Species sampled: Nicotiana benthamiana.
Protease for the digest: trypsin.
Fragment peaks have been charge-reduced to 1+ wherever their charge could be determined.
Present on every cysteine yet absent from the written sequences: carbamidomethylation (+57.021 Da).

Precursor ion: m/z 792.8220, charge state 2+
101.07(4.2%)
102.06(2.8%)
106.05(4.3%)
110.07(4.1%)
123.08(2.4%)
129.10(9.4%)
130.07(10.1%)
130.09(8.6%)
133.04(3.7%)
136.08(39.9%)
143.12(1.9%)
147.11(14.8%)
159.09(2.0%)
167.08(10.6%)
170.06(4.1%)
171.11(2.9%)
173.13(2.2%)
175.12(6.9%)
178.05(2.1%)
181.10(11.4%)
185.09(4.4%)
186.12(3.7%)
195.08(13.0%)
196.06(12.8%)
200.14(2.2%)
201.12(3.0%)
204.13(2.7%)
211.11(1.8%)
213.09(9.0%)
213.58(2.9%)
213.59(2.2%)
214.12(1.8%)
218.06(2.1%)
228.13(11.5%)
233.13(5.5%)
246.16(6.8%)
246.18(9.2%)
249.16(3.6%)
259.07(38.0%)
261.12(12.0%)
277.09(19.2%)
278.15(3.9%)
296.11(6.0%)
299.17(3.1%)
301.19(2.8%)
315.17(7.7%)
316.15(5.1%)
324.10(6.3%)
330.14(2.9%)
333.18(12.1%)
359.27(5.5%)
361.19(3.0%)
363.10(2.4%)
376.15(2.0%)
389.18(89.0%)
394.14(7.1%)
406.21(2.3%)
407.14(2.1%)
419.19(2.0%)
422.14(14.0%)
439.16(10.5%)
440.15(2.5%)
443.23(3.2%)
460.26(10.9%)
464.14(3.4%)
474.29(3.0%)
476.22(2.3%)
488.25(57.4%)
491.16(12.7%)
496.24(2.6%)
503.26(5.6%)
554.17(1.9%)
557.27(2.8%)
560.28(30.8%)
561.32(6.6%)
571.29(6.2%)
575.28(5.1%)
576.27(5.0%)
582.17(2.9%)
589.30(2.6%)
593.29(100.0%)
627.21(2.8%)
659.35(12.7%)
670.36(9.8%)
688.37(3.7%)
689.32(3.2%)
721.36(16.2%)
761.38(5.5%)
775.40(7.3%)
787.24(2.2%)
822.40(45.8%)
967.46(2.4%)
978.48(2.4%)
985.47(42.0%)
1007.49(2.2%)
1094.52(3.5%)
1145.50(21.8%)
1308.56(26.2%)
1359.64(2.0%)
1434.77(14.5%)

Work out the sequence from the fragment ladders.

The precursor appears at m/z 792.8220 with charge 2+; its neutral mass is 1583.629 Da.

Reading from the C-terminal end, the y series starts at water plus a proton (19.018):
y1 147.11: +128.09 = K
y2 246.18: +99.07 = V
y3 359.27: +113.09 = L/I
y4 474.29: +115.02 = D
y5 561.32: +87.03 = S
y6 721.36: +160.04 = C(+57.02)
y7 822.40: +101.04 = T
y8 985.47: +163.07 = Y
y9 1145.50: +160.03 = C(+57.02)
y10 1308.56: +163.06 = Y
Whole peptide (MH+) minus the last y ion: 276.08 = a gap, perhaps E + M(+15.99)

For the b series, read from the N-terminus and start from a proton (1.007):
b2 277.09: +276.08 = a gap, perhaps E + M(+15.99)
b3 440.15: +163.06 = Y

Putting the steps together: (276.08 Da)YCYTCSDLVK. This is not a full sequence. I and L are not distinguished.

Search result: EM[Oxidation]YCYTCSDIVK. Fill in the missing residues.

The gap of 276.08 is EM[Oxidation], calculated 276.078.
Calculated mass 1583.631 Da; observed 1583.629 Da.

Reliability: 0.99
Explained peaks:
- a1, 102.06
- y1-18, 129.10
- y1-17, 130.09
- immonium C(cam), 133.04
- immonium Y, 136.08
- y1, 147.11
- b2-64, 213.09
- y2, 246.18
- b2-18, 259.07
- b2, 277.09
- int. SDI, 316.15
- y3, 359.27
- int. CSD, 363.10
- b3-64, 376.15
- b3-18, 422.14
- b3, 440.15
- int. TCSD, 464.14
- y4, 474.29
- y5, 561.32
- b4-18, 582.17
- y6, 721.36
- y7, 822.40
- y8-18, 967.46
- y8, 985.47
- y9, 1145.50
- y10, 1308.56